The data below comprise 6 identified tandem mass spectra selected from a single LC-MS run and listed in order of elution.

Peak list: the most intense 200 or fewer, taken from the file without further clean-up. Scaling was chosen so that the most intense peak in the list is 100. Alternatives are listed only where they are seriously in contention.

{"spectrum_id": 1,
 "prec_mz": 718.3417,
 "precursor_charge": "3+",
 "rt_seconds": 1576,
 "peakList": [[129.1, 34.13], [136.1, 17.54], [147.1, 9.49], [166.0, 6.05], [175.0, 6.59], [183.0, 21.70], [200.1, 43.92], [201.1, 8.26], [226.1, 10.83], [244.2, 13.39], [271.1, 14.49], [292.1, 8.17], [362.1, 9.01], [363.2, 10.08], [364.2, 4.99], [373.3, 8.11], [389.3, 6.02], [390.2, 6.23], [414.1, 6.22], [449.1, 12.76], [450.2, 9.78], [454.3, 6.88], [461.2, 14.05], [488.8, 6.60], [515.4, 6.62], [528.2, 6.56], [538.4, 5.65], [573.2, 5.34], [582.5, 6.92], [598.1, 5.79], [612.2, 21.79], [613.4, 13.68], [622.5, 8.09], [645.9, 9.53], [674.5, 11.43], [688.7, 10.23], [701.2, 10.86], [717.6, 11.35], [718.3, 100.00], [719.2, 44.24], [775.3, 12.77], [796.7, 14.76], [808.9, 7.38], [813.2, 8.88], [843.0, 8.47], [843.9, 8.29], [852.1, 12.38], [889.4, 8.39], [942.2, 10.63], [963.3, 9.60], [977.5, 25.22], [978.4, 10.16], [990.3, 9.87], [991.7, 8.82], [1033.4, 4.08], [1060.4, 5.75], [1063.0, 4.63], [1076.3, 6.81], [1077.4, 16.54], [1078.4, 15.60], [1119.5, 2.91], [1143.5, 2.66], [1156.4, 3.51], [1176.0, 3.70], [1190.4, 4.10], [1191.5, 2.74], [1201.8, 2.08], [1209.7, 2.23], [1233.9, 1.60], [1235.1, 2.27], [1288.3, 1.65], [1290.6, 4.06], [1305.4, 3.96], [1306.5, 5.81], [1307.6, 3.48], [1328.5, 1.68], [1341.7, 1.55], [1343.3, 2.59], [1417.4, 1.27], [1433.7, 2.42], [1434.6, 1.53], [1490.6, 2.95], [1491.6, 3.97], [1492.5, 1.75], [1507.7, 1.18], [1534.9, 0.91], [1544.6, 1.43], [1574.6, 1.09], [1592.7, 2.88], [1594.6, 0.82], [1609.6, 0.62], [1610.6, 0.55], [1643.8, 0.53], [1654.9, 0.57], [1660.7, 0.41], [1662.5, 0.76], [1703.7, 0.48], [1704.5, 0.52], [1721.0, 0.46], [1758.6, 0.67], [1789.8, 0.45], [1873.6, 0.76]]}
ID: AQAYQTGKDISTNYYSSQK
How sure: confident, 99%
Error: -1.9 ppm; Cleavages seen: 15 of 18; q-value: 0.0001; Observed mass: 2152.003 Da
Labelled peaks:
- 129.1: y1-H2O
- 136.1: immonium Y
- 147.1: y1
- 183.0: b2-NH3
- 200.1: b2
- 271.1: b3
- 362.1: y3
- 449.1: y4
- 582.5: b11^2+
- 612.2: y5
- 775.3: y6
- 796.7: y14^2+
- 889.4: y7
- 942.2: y16^2+
- 963.3: b9
- 977.5: y17^2+
- 990.3: y8
- 1060.4: y9-NH3
- 1076.3: b10
- 1077.4: y9
- 1305.4: y11
- 1433.7: y12
- 1434.6: y12 iso1
- 1490.6: y13
- 1574.6: y14-NH3

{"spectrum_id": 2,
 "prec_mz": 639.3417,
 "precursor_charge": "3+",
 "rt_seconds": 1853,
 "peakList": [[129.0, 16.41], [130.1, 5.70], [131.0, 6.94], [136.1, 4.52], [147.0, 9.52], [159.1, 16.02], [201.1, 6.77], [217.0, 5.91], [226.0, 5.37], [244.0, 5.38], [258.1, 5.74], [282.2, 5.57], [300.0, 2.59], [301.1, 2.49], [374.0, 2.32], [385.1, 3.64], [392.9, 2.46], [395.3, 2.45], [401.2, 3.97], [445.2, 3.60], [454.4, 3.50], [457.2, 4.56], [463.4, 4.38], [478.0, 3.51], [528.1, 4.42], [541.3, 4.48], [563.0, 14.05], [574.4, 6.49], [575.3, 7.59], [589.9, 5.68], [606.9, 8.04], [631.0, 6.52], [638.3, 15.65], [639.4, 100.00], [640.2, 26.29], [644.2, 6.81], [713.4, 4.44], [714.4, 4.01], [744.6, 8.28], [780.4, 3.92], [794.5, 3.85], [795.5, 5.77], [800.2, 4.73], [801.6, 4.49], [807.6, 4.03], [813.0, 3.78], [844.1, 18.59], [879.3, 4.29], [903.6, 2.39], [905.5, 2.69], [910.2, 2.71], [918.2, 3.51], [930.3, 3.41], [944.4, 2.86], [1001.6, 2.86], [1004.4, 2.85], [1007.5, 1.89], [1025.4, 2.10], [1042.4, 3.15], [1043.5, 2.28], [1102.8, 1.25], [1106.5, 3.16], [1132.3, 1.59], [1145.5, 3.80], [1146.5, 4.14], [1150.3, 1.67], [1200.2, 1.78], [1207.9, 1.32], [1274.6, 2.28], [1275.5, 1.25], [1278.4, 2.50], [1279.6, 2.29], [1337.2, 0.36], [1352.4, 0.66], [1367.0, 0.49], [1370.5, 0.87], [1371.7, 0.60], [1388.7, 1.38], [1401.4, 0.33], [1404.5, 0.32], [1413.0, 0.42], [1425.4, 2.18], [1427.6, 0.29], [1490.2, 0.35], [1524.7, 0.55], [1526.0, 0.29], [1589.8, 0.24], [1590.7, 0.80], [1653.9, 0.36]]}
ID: SAAPTTLEGSNSGVAQLGKK
How sure: confident, 99%
Error: +1.1 ppm; Cleavages seen: 11 of 19; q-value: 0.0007; Observed mass: 1915.003 Da
Labelled peaks:
- 129.0: y1-H2O
- 131.0: a2
- 147.0: y1
- 159.1: b2
- 445.2: y4
- 463.4: y14^3+
- 563.0: y17^3+
- 644.2: y6
- 744.6: y15^2+
- 795.5: y16^2+
- 844.1: y17^2+
- 879.3: y18^2+
- 1001.6: y10
- 1145.5: y12
- 1274.6: y13
- 1275.5: y13 iso1
- 1370.5: y14-NH3
- 1371.7: y14-NH3 iso1
- 1589.8: y16

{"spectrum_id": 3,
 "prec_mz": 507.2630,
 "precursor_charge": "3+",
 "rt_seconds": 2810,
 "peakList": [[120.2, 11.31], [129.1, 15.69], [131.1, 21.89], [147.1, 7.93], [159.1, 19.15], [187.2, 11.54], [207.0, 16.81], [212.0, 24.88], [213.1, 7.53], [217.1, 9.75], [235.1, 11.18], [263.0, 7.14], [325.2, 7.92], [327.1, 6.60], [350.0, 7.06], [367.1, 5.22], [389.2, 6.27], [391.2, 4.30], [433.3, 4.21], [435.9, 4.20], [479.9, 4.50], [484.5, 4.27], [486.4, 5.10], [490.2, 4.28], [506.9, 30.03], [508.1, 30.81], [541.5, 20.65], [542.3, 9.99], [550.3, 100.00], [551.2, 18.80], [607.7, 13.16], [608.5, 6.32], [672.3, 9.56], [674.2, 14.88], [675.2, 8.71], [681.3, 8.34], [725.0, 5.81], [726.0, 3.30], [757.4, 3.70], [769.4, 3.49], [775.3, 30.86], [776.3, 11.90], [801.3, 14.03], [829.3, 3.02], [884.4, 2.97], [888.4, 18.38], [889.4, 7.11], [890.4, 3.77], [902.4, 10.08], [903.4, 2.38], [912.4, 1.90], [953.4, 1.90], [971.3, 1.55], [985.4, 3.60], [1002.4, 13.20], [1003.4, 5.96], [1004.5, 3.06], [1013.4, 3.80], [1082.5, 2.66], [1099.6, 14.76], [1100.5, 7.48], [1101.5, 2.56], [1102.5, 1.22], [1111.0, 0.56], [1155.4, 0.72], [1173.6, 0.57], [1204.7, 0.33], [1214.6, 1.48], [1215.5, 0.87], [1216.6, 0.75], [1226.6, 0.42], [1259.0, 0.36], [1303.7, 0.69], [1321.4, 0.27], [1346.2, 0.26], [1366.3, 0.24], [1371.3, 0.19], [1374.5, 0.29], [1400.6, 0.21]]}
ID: ASFDPNLTELREK
How sure: confident, 99%
Error: -0.4 ppm; Cleavages seen: 10 of 12; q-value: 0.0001; Observed mass: 1518.767 Da
Labelled peaks:
- 120.2: immonium F
- 129.1: y1-H2O
- 131.1: a2
- 147.1: y1
- 159.1: b2
- 217.1: y3^2+
- 490.2: a5
- 550.3: y9^2+
- 607.7: y10^2+
- 672.3: y11-H2O^2+
- 674.2: y5
- 681.3: y11^2+
- 725.0: y12^2+
- 757.4: y6-H2O
- 775.3: y6
- 776.3: y6 iso1
- 829.3: b8-NH3
- 888.4: y7
- 889.4: y7 iso1
- 985.4: y8-NH3
- 1002.4: y8
- 1003.4: y8 iso1
- 1082.5: y9-NH3
- 1099.6: y9
- 1100.5: y9 iso1
- 1214.6: y10
- 1215.5: y10 iso1

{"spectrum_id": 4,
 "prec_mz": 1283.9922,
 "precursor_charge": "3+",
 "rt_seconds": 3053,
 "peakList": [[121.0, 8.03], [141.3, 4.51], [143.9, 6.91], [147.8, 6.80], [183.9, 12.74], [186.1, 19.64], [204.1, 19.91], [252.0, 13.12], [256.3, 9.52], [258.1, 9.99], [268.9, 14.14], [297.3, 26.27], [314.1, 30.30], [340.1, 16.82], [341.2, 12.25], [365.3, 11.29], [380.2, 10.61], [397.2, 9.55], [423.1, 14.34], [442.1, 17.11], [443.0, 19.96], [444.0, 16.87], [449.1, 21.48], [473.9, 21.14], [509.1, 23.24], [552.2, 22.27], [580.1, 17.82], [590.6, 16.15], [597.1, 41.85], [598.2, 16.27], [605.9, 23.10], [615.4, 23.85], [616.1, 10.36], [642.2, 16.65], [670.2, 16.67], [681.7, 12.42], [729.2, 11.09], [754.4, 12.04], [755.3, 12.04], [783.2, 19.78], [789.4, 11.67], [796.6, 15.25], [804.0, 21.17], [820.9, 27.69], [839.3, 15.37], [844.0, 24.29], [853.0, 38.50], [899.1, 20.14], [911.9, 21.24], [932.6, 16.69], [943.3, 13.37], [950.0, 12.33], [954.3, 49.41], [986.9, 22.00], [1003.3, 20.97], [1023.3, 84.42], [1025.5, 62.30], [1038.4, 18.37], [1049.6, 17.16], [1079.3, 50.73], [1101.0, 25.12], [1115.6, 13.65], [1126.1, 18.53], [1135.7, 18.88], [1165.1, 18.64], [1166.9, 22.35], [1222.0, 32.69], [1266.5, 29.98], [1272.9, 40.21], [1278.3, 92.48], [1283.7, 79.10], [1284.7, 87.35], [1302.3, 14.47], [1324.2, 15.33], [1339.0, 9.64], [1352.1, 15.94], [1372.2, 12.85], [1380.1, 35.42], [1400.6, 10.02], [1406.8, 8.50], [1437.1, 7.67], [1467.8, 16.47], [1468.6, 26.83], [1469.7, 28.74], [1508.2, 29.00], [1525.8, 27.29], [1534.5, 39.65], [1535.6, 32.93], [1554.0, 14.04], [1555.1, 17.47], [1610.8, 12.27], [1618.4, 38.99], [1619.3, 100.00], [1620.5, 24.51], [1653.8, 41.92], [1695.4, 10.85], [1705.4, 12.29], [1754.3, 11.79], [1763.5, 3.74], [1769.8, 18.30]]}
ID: QGQETAPAPVLSAPVLNKPKKPLGSGNTDDSFAGGSEGK
How sure: fairly confident, 90%
Error: +0.1 ppm; Cleavages seen: 13 of 38; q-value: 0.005; Observed mass: 3848.955 Da
Labelled peaks:
- 186.1: b2
- 204.1: y2
- 314.1: b3
- 443.0: b4
- 597.1: b6-H2O
- 615.4: b6
- 783.2: b8
- 789.4: b23^3+
- 839.3: y9
- 950.0: b19^2+
- 954.3: y10
- 1023.3: y31^3+
- 1025.5: y21^2+
- 1079.3: y33^3+
- 1266.5: y13-H2O
- 1278.3: parent-H2O^3+
- 1380.1: y28^2+
- 1468.6: y16-NH3
- 1469.7: y16-NH3 iso1
- 1534.5: y31^2+
- 1618.4: y33^2+
- 1653.8: y34^2+

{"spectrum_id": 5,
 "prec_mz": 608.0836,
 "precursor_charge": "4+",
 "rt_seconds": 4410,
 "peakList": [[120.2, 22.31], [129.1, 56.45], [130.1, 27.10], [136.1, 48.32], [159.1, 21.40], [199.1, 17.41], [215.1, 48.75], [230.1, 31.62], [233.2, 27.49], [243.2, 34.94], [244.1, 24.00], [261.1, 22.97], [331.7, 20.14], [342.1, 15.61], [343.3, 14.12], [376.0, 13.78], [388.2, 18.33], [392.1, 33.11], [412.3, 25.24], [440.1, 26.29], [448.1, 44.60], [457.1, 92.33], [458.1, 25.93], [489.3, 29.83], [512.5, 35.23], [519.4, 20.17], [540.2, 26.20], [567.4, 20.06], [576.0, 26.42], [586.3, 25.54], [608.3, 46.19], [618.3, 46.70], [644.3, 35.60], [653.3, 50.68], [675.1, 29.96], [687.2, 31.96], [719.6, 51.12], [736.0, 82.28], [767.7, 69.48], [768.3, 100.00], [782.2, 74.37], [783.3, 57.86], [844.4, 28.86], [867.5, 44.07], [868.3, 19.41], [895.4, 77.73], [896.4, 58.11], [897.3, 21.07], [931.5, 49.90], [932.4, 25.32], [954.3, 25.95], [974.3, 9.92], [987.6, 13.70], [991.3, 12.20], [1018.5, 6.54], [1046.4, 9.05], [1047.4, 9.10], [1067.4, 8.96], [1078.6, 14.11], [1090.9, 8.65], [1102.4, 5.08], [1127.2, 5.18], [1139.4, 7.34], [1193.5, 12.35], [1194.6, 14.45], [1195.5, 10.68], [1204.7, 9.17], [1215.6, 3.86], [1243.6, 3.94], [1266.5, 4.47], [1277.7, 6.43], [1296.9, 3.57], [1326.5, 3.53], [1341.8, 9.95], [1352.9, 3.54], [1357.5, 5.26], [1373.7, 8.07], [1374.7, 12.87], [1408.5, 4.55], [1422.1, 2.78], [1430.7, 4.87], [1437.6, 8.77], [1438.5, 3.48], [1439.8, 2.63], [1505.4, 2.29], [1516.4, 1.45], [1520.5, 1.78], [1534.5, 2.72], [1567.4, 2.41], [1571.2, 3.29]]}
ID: IEGRPGATLPPM(ox)DFSILETKLK
How sure: confident, 99%
Error: +0.7 ppm; Cleavages seen: 12 of 21; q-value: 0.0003; Observed mass: 2428.305 Da
Labelled peaks:
- 120.2: immonium F
- 129.1: y1-H2O
- 215.1: a2
- 243.2: b2
- 388.2: y3
- 392.1: b8^2+
- 489.3: y4
- 512.5: y13^3+
- 618.3: y5
- 719.6: y12^2+
- 768.3: y13^2+
- 782.2: b8
- 844.4: y7
- 895.4: b9
- 931.5: y8
- 932.4: y8 iso1
- 987.6: y18^2+
- 1078.6: y9
- 1193.5: y10
- 1437.6: y12
- 1438.5: y12 iso1
- 1534.5: y13

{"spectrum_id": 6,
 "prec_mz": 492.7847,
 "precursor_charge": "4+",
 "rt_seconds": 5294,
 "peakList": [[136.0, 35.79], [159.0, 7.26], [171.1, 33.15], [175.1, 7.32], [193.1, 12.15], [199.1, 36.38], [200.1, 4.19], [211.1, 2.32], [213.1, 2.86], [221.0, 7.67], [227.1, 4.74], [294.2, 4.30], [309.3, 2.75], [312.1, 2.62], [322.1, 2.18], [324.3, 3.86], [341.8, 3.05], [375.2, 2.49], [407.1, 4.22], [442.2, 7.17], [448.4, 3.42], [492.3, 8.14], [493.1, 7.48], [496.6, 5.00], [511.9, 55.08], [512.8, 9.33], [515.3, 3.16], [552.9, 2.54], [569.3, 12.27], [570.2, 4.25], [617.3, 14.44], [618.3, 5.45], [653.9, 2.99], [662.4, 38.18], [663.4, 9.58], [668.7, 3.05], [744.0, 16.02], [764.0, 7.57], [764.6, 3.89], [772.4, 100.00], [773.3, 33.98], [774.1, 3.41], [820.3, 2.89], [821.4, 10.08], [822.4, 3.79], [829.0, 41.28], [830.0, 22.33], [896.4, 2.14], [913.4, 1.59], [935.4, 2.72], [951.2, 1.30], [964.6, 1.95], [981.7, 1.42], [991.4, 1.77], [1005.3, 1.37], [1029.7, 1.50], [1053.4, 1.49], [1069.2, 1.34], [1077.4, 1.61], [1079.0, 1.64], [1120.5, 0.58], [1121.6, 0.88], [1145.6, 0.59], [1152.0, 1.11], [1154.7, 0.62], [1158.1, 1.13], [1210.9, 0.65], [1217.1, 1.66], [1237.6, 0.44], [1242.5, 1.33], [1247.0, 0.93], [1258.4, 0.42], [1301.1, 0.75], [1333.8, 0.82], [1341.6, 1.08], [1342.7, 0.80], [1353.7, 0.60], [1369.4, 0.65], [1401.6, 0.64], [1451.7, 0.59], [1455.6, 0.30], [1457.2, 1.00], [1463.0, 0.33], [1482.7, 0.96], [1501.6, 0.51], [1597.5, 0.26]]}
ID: VVILGYWDIRGLAHSIR
How sure: confident, 99%
Error: -0.4 ppm; Cleavages seen: 9 of 16; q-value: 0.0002; Observed mass: 1967.110 Da
Labelled peaks:
- 136.0: immonium Y
- 159.0: immonium W
- 171.1: a2
- 175.1: y1
- 199.1: b2
- 294.2: b3-H2O
- 312.1: b3
- 341.8: y9^3+
- 375.2: y3
- 442.2: y11^3+
- 511.9: y9^2+
- 515.3: y13^3+
- 569.3: y10^2+
- 617.3: a6
- 662.4: y11^2+
- 744.0: y12^2+
- 772.4: y13^2+
- 829.0: y14^2+

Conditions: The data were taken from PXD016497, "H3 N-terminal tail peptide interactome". The sample is from Xenopus laevis. Experimental condition: material: egg extract; extract: biotinylated H3.3 N-terminal tail peptide pull-down, streptavidin beads. Proteins were digested with trypsin. Fragmentation: HCD; instrument: Orbitrap Fusion. Fragment m/z values are accurate only to about 0.5.